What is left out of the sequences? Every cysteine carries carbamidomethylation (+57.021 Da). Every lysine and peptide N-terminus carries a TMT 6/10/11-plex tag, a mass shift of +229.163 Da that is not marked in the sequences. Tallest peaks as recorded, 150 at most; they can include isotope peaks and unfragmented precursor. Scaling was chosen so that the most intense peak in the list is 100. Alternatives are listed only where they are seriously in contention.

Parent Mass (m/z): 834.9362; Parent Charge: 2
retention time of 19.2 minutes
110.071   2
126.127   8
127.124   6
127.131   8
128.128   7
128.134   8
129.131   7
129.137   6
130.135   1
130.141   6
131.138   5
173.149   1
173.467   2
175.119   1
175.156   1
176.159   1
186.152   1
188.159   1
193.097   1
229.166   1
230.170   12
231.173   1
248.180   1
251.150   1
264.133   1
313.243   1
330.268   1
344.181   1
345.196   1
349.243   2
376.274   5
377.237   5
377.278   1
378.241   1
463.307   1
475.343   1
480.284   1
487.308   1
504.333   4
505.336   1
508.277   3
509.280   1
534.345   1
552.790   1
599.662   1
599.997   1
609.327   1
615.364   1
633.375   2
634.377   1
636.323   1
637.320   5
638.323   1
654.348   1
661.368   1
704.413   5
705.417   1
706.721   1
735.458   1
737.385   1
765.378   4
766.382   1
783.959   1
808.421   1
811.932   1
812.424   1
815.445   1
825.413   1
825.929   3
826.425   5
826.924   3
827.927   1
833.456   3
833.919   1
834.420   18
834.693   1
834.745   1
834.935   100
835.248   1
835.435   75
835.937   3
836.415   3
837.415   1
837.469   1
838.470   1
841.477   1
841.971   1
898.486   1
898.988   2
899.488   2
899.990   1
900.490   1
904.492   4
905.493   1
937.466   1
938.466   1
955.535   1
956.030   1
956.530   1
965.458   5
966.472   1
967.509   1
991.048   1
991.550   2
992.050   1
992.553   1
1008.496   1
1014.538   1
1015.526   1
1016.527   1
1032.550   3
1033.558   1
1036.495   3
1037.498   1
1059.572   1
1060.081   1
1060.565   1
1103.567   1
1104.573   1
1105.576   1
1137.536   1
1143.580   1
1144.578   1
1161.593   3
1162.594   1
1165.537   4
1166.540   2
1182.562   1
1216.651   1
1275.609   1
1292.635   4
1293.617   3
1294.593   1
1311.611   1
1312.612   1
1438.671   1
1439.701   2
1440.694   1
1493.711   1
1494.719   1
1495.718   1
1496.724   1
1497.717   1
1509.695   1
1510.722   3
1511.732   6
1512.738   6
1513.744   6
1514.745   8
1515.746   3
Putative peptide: FMEQAEAEQK (99%)
PTMs: only the fixed ones
Molecular formula: C67[13C]8H119N15[15N]2O23S
Calculated monoisotopic mass: 1667.8595 Da
Mass error: -1.0 ppm
Intensity explained: 75%
Bonds covered: 8 of 9
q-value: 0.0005
Protein: ATP synthase subunit K, mitochondrial (CTHT_0036790, G0S7L8)
Organism: Chaetomium thermophilum
Precursor neutral mass: 1667.858 Da
Matched peaks: 126.127 tag reporter, 127.124 tag reporter, 127.131 tag reporter, 128.128 tag reporter, 128.134 tag reporter, 129.131 tag reporter, 129.137 tag reporter, 130.135 tag reporter, 130.141 tag reporter, 131.138 tag reporter, 230.170 tag ion, 231.173 tag ion 13C, 349.243 a1, 376.274 y1, 377.237 b1, 377.278 y1 13C, 378.241 b1 13C, 480.284 a2, 487.308 y2-NH3, 504.333 y2, 505.336 y2 13C, 508.277 b2, 509.280 b2 13C, 609.327 a3, 615.364 y3-H2O, 633.375 y3, 634.377 y3 13C, 637.320 b3, 638.323 b3 13C, 704.413 y4, 705.417 y4 13C, 737.385 a4, 765.378 b4, 766.382 b4 13C, 815.445 y5-H2O, 825.929 prec-H2O++, 826.425 prec-NH3++, 826.924 prec-NH3++ 13C, 834.935 prec++, 835.435 prec++ 13C, 835.937 prec++ 13C2, 904.492 y6, 905.493 y6 13C, 937.466 a6, 938.466 a6 13C, 965.458 b6, 1008.496 a7, 1014.538 y7-H2O, 1015.526 y7-NH3, 1016.527 y7-NH3 13C, 1032.550 y7, 1033.558 y7 13C, 1036.495 b7, 1037.498 b7 13C, 1137.536 a8, 1143.580 y8-H2O, 1144.578 y8-H2O 13C, 1161.593 y8, 1162.594 y8 13C, 1165.537 b8, 1166.540 b8 13C, 1292.635 y9

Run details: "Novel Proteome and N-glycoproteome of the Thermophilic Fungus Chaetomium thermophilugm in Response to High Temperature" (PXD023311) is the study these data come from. Species of origin: Thermochaetoides thermophila. Experimental condition: strain: CGMCC 3.17990; material: mycelium; medium: CCM medium; time: 3 days growth; temperature: 30, 50 and 55 °C mixed in one TMT set; fraction: 5. Digested with trypsin. Spectra were acquired by HCD fragmentation; the instrument was Q Exactive Plus.